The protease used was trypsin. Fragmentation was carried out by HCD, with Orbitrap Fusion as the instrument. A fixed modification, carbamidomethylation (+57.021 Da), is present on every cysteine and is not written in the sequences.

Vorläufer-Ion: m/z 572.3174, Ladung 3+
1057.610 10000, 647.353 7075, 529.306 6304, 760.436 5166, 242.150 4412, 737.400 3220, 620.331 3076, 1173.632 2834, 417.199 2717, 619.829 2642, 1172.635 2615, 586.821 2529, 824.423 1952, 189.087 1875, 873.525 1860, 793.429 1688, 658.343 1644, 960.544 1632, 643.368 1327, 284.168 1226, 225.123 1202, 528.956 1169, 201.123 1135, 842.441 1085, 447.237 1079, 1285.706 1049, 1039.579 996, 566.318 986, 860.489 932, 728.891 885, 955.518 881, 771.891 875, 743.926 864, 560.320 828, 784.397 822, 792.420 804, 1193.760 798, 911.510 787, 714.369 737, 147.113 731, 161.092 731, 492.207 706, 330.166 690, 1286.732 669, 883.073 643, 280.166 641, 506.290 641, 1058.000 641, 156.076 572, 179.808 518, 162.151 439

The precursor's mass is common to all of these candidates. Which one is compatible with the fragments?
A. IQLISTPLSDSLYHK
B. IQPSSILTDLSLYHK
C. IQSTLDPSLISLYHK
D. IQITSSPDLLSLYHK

C

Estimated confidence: almost certain, 99%
What each peak is:
147.113	y1
161.092	ST-CO internal
189.087	ST internal
201.123	SL internal
225.123	b2-NH3
242.150	b2
284.168	y2
330.166	TLD internal
417.199	STLD internal
447.237	y3
529.306	y9^2+
560.320	y4
566.318	parent-H2O^3+
586.821	y10^2+
643.368	y11^2+
647.353	y5
658.343	b6
728.891	y13-NH3^2+
737.400	y13^2+
760.436	y6
792.420	y14-H2O^2+
824.423	b8-H2O
842.441	b8
873.525	y7
955.518	b9
960.544	y8
1039.579	y9-H2O
1057.610	y9
1172.635	y10
1173.632	y10 M+1
1285.706	y11